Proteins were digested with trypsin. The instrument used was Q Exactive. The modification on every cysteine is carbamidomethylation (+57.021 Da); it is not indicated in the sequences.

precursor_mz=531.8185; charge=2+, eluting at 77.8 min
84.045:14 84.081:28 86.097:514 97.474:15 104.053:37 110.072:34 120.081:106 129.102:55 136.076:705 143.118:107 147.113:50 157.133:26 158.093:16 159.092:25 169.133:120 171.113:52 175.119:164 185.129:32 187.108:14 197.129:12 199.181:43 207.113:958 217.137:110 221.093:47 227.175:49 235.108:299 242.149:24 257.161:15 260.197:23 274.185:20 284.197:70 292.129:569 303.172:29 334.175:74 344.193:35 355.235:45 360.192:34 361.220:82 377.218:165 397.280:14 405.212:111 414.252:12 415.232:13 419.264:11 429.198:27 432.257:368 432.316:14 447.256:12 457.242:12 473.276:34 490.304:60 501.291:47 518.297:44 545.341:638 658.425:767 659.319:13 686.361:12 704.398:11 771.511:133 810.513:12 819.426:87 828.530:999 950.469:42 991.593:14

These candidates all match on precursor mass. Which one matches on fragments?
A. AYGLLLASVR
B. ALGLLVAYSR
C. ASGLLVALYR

Selected: A, AYGLLLASVR. b and y ions with a match: 13 for A, 5 for B and 2 for C.

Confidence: secure, 99%
Peak assignments:
ion	m/z
y8	828.53
a2	207.11
y6	658.43
imm(Y)	136.08
y5	545.34
b3	292.13
imm(L/I)	86.10
y4	432.26
b2	235.11
a4	377.22
y1	175.12
y7	771.51
b4	405.21
internal GL-CO	143.12
y3	361.22
internal YGL	334.18
internal GLL	284.20
a5	490.30
internal GL	171.11
internal LL	227.18
internal YG	221.09
b5	518.30
internal LL-CO	199.18
y3-NH3	344.19
internal LA	185.13
internal LA-CO	157.13
y2	274.19
y1-NH3	158.09
y2-NH3	257.16
internal GLLL	397.28
internal SV	187.11
y9	991.59
y4-NH3	415.23
y8-H2O	810.51